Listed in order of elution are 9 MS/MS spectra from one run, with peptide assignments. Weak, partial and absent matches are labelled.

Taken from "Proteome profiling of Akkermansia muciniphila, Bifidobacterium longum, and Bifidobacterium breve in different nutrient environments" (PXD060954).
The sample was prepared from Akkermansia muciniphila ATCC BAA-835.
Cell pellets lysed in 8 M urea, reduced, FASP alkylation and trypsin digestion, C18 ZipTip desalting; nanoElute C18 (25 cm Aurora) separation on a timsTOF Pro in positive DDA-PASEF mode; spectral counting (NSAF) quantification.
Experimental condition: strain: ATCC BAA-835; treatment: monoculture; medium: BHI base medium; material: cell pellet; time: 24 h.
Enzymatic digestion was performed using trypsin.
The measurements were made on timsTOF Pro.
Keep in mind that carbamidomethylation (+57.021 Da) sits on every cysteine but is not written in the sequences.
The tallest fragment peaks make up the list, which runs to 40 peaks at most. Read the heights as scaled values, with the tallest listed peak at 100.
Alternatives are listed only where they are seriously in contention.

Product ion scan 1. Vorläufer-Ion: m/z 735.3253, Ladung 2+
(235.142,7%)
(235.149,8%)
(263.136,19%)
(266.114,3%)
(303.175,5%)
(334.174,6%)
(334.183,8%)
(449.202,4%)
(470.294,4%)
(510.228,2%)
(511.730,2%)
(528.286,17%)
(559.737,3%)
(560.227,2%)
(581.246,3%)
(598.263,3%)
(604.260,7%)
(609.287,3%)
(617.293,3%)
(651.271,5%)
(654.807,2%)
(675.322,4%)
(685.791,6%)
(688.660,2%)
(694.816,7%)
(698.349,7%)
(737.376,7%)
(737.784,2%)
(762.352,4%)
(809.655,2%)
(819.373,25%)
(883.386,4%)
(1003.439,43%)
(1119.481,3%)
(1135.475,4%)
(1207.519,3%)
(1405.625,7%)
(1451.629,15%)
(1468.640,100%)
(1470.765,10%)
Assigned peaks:
- y5+, 528.29
- y6+ +M[+15.9949], 675.32
- y7+ +S, 762.35
- y8+ +G, 819.37
- y11+ +ADW[+15.9949], 1207.52
- y11++, 604.26
- y12++ +Y, 685.79
- b2+ +VY, 263.14
- b3+ +A, 334.17
- b4+ +D, 449.20
- b5+ +W[+15.9949], 651.27
- y9-H2O+, 1003.44
- y10-H2O++, 559.74
- y10-NH3++, 560.23
- a2+, 235.14
Suggested sequence: VYADW[+15.9949]GSM[+15.9949]PANAR
Confidence: fairly high, 90%
Lower-ranked matches: none in contention

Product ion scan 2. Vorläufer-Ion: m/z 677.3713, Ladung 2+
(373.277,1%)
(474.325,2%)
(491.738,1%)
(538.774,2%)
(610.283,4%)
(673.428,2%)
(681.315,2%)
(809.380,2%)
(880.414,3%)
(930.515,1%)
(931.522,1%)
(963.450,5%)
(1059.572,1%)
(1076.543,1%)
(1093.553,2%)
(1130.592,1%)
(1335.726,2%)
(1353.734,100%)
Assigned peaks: no ion series assigned
Suggested sequence: no confident match

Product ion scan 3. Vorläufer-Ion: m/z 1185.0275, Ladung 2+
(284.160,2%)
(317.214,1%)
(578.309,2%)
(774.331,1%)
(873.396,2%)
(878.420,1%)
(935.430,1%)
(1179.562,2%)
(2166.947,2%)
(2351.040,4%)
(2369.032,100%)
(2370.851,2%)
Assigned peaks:
- y3+ +GLK, 317.21
- y6+ +SSS, 578.31
- y10+, 878.42
- y11+ +G, 935.43
- y13+ +PF, 1179.56
- y24+, 2166.95
- b9+, 774.33
- b10+ +V, 873.40
- b3-H2O+, 284.16
- precursor+, 2369.03
Suggested sequence: TTVGDGGGEVSDDPFGGGGESSSGLK
Confidence: medium, 75%
Lower-ranked matches: TTVGDGGGDVSEDPFGGGGESSSGLK (very low, 15%)
The evidence is split between these peptides.

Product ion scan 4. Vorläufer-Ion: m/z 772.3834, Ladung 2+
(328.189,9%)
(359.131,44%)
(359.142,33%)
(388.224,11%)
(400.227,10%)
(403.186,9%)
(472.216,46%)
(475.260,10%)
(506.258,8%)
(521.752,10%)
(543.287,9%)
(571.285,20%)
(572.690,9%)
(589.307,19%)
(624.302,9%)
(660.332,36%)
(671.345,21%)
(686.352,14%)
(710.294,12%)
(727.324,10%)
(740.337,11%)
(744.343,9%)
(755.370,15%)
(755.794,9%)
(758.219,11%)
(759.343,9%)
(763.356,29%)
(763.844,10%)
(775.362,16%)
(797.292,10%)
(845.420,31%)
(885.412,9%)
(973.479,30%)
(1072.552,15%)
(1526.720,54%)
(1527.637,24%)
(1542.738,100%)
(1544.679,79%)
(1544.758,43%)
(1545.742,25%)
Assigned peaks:
- y4+, 388.22
- y5+ +S, 475.26
- y6+ +N, 589.31
- y7+ +A, 660.33
- y9+ +NA, 845.42
- y10+ +Q, 973.48
- y11+ +V, 1072.55
- y13++ +WL, 686.35
- b3+ +GDW, 359.13
- b4+ +L, 472.22
- b5+ +V, 571.29
- a5+, 543.29
Suggested sequence: GDWLVQNAANSGVGR
Confidence: high, 99%
Lower-ranked matches: none in contention

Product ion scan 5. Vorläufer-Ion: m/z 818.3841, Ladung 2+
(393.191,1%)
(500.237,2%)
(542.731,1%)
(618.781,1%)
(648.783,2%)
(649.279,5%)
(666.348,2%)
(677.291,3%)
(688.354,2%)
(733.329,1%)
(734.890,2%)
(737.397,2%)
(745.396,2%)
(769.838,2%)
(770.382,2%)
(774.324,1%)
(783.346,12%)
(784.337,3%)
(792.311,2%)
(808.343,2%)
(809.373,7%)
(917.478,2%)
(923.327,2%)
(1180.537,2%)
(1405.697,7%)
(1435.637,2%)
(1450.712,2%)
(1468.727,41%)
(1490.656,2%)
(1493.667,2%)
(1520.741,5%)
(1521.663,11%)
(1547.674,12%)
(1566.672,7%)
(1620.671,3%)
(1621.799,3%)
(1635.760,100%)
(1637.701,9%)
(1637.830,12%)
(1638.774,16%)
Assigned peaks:
- y6+, 745.40
- y12+, 1405.70
- y13+ +D, 1520.74
- b7+, 792.31
- y11-NH3++, 666.35
- precursor-H2O++, 809.37
- precursor+, 1635.76
Suggested sequence: DDGDFLEVHKDFAK
Confidence: medium, 65%
Lower-ranked matches: something else (very low, 35%)

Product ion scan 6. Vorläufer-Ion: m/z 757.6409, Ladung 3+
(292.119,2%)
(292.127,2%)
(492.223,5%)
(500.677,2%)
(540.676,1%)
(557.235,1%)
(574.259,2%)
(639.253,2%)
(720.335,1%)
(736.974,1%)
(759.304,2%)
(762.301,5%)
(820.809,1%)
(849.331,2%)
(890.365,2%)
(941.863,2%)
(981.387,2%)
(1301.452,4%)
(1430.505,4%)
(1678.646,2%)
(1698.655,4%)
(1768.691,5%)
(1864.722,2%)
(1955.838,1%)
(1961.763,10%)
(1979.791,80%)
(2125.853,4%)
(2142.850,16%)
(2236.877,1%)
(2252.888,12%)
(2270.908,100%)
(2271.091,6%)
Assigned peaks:
- y4+, 492.22
- y10+, 1301.45
- y11+ +E, 1430.51
- y13++ +PI, 820.81
- y14++ +G, 849.33
- y15+ +A, 1768.69
- y16++ +N, 941.86
- y17+ +P, 1979.79
- y18+ +Y, 2142.85
- b3+ +GAY, 292.13
- b6+ +PNA, 574.26
- y16-H2O+, 1864.72
- y17-H2O+, 1961.76
- y17-H2O++, 981.39
- y18-NH3+, 2125.85
- b6-NH3+, 557.24
- precursor+, 2270.91
Suggested sequence: GAYPNAGPIEWDSEMHGMER with an aluminium ion in place of three protons (+23.958 Da) (unlocalised)
Confidence: low, 40%
Lower-ranked matches: something else (low, 60%)

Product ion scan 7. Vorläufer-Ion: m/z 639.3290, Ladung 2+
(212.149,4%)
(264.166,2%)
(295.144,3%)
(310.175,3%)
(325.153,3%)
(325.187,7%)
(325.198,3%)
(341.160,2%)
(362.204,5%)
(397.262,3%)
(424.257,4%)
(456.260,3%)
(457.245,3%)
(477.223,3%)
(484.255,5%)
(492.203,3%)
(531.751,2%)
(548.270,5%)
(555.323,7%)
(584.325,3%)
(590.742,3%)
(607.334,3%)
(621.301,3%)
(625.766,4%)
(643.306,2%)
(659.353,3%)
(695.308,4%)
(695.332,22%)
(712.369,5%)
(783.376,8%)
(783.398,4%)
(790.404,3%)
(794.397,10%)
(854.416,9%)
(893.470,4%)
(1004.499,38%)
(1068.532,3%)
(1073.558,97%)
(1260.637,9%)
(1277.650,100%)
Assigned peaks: no ion series assigned
Suggested sequence: not identified

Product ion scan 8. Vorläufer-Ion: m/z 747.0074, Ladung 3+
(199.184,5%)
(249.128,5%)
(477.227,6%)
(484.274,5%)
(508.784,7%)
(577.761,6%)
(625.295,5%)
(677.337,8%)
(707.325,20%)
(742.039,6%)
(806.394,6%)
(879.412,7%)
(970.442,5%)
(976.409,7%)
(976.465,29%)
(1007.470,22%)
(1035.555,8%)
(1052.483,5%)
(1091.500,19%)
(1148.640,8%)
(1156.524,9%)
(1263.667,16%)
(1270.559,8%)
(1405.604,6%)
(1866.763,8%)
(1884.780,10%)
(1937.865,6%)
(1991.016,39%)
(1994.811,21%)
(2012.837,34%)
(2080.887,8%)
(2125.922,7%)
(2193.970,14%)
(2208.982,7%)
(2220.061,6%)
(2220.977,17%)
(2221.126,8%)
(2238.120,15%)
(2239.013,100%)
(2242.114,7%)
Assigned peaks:
- y5+, 477.23
- y7+ +VT, 677.34
- y8+ +E, 806.39
- y16+, 1884.78
- y17+ +Q, 2012.84
- y18+ +L, 2125.92
- b4+, 484.27
- b8+, 970.44
- b9+ +W, 1156.52
- b10+ +N, 1270.56
- y16-H2O+, 1866.76
- y17-H2O+, 1994.81
- precursor+, 2239.01
Suggested sequence: ILQEEGYIWNYEVTGEGSK + an aluminium ion in place of three protons (+23.958 Da) (site open)
Confidence: fairly high, 90%
Lower-ranked matches: none in contention

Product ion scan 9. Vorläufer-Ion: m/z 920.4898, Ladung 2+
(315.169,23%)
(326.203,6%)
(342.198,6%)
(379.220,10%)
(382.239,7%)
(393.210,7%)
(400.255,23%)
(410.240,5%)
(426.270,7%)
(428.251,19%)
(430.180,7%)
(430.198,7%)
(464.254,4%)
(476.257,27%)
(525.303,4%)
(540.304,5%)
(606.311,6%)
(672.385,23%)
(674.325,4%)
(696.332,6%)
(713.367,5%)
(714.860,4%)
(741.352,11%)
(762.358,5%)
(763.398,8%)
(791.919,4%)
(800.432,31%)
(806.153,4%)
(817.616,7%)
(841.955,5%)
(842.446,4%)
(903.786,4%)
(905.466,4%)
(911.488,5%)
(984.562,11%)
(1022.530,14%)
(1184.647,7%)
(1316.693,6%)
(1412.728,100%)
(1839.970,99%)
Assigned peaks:
- y4+, 476.26
- y6+ +PV, 672.39
- y7+ +Q, 800.43
- y9+ +AL, 984.56
- y11+ +EA, 1184.65
- y13+ +PM, 1412.73
- y14++ +L, 763.40
- y15++ +G, 791.92
- b4+, 315.17
- b5+ +L, 428.25
- b6+ +P, 525.30
- b5-H2O+, 410.24
- b11-H2O+, 1022.53
- a5+, 400.26
- precursor-H2O++, 911.49
- precursor+, 1839.97
Suggested sequence: GTVGLPMEAALQPVPGFR
Confidence: high, 99%
Lower-ranked matches: none in contention